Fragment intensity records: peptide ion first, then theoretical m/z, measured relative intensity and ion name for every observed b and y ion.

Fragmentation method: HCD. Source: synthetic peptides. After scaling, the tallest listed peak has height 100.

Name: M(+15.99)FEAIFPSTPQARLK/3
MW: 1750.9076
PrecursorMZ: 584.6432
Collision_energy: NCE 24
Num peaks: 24
147.1128 3 y1
295.1111 33 b2
356.7269 34 y6++
407.2507 5 y7++
424.1537 28 b3
450.7667 1 y8++
495.1908 14 b4
499.2931 53 y9++
572.8273 67 y10++
608.2748 14 b5
615.3937 3 y5
629.3693 34 y11++
664.8879 80 y12++
712.4464 38 y6
729.4092 100 y13++
746.8663 1 b13++
755.3433 16 b6
802.9434 23 y14++
813.4941 4 y7
900.5261 4 y8
939.4280 1 b8
997.5789 14 y9
1040.4757 1 b9
1144.6473 1 y10

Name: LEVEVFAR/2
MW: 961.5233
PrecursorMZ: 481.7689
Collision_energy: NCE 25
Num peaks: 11
175.1190 2 y1
243.1339 64 b2
246.1561 3 y2
342.2024 7 b3
360.7056 8 y6++
393.2245 14 y3
471.2449 4 b4
492.2929 22 y4
621.3355 41 y5
720.4039 100 y6
849.4465 17 y7

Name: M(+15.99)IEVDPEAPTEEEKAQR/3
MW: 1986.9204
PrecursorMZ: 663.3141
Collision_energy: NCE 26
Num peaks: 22
175.1190 1 y1
261.1267 27 b2
374.2146 2 y3
390.1693 23 b3
489.2378 7 b4
502.3096 2 y4
544.2725 15 y9++
579.7911 12 y10++
604.2647 9 b5
644.3124 3 y11++
692.8388 100 y12++
750.3522 40 y13++
760.3948 2 y6
799.8865 34 y14++
830.3600 2 b7
864.4078 66 y15++
889.4374 2 y7
901.3972 3 b8
920.9498 5 y16++
990.4850 2 y8
1087.5378 20 y9
1158.5750 3 y10

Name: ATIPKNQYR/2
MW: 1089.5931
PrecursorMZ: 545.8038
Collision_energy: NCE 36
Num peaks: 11
173.0921 9 b2
175.1190 5 y1
338.1823 2 y2
354.6930 6 y5++
403.2194 40 y6++
459.7614 2 y7++
466.2408 2 y3
580.2838 24 y4
708.3787 15 y5
805.4315 100 y6
918.5156 5 y7

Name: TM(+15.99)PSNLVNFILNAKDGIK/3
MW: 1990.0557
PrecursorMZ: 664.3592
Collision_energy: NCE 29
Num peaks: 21
147.1128 2 y1
249.0903 25 b2
317.2183 4 y3
429.7558 2 y8++
432.2453 2 y4
560.3402 2 y5
616.8535 2 y11++
631.3774 2 y6
660.3021 3 b6
666.3877 2 y12++
722.9297 1 y13++
745.4203 6 y7
779.9512 4 y14++
823.4672 4 y15++
858.5043 11 y8
871.9936 100 y16++
873.4135 2 b8
971.5884 5 y9
1118.6569 4 y10
1232.6997 9 y11
1331.7682 3 y12

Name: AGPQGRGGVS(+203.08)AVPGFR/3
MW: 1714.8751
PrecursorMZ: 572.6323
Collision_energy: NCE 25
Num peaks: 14
129.0659 2 b2
175.1190 3 y1
226.1186 8 b3
238.6344 21 y4++
288.1686 2 y5++
354.1772 2 b4
390.7092 7 b9++
476.2616 100 y4
567.2997 7 b6
575.3300 10 y5
646.3671 8 y6
681.8599 24 y12++
745.8892 7 y13++
780.4111 8 b9

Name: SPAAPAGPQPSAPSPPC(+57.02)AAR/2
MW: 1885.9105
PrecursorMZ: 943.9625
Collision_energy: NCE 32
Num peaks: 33
175.1190 5 y1
185.0921 10 b2
246.1561 2 y2
256.1292 47 b3
317.1932 1 y3
327.1663 30 b4
424.2191 4 b5
495.2562 7 b6
552.2776 8 b7
555.7717 6 y11++
574.2766 5 y5
668.3273 8 y13++
671.3293 27 y6
696.8381 11 y14++
732.3566 1 y15++
758.3614 4 y7
777.3890 7 b9
780.8830 90 y16++
816.4016 18 y17++
855.4141 62 y8
900.4465 1 y19++
926.4512 15 y9
961.4738 1 b11
1013.4833 9 y10
1032.5109 4 b12
1110.5360 100 y11
1238.5946 6 y12
1335.6473 41 y13
1392.6688 35 y14
1463.7059 13 y15
1560.7588 65 y16
1631.7959 2 y17
1702.8330 6 y18

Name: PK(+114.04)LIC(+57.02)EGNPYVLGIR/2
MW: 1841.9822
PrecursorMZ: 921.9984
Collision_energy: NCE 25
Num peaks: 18
175.1190 21 y1
340.1979 56 b2
345.2245 25 y3
453.2820 52 b3
458.3085 24 y4
566.3660 50 b4
726.3967 19 b5
817.4930 50 y7
855.4393 20 b6
873.4720 35 y14++
931.5359 14 y8
988.5574 58 y9
1026.5037 39 b8
1117.6000 26 y10
1277.6307 100 y11
1385.6882 20 b11
1390.7147 54 y12
1503.7988 78 y13

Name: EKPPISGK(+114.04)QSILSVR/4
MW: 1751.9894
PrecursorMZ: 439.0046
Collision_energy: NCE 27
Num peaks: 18
175.1190 10 y1
226.6288 1 b4++
237.6554 7 y4++
274.1874 6 y2
355.1976 5 b3
361.2194 58 y3
452.2504 10 b4
474.3035 100 y4
522.8116 5 y8++
551.3224 7 y9++
565.3344 7 b5
583.8118 2 b10++
587.3875 17 y5
594.8384 23 y10++
640.3539 2 b11++
652.3665 1 b6
674.4196 15 y6
802.4781 13 y7

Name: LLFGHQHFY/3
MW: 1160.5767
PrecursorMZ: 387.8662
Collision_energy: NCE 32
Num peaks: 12
182.0812 79 y1
227.1754 25 b2
329.1496 100 y2
366.1666 76 y5++
394.6774 61 y6++
466.2085 87 y3
468.2116 59 y7++
524.7536 6 y8++
594.2671 35 y4
731.3260 30 y5
788.3475 91 y6
935.4158 38 y7

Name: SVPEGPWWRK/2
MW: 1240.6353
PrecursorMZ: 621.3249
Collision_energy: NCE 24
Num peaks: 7
187.1077 3 b2
415.2270 1 y6++
528.2747 100 y8++
772.4253 2 y5
829.4468 4 y6
958.4894 1 y7
1055.5421 12 y8

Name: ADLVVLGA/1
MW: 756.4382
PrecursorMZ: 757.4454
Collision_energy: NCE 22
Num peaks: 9
260.1605 2 y3
300.1554 10 b3
359.2289 18 y4
399.2238 51 b4
458.2973 3 y5
498.2922 100 b5
571.3813 1 y6
611.3763 87 b6
668.3978 27 b7

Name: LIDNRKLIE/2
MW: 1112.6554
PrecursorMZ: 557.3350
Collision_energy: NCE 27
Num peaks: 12
148.0604 56 y1
227.1754 33 b2
261.1445 33 y2
386.7374 22 y6++
427.2664 33 b7++
444.2509 22 y7++
483.8084 100 b8++
500.7929 33 y8++
740.4413 67 b6
772.4676 11 y6
853.5254 44 b7
887.4945 67 y7

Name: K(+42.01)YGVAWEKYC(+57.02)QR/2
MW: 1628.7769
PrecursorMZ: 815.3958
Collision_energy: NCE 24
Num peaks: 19
175.1190 9 y1
334.1761 35 b2
391.1976 39 b3
463.2082 18 y3
490.2660 31 b4
561.3031 19 b5
626.2715 29 y4
648.8113 70 y10++
730.3430 31 y11++
747.3824 8 b6
754.3665 41 y5
876.4250 9 b7
883.4091 43 y6
1069.4884 71 y7
1140.5255 100 y8
1167.5834 9 b9
1239.5939 9 y9
1296.6154 62 y10
1459.6787 6 y11